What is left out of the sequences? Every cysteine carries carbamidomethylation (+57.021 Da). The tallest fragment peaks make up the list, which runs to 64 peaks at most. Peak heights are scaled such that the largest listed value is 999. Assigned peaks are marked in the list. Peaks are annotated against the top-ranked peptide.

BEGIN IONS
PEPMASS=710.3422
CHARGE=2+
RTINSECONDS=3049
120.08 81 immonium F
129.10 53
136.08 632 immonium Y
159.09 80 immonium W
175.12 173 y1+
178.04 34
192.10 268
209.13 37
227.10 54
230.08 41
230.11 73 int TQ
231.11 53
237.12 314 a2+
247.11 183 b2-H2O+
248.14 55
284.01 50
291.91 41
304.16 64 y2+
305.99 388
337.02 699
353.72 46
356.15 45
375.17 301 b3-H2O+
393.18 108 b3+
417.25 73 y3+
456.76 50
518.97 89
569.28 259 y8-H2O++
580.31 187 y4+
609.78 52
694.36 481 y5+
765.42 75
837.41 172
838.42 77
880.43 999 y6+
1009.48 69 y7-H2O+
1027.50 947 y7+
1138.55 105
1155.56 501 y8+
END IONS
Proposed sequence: YTQFWNYLER (99%)
Monoisotopic mass: 1418.6619 Da; Error: +5.6 ppm; Matched intensity: 69%; Bond coverage: 8 of 9; Taxon: Homo sapiens

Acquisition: Taxon: Homo sapiens. Precursor fragmentation: HCD.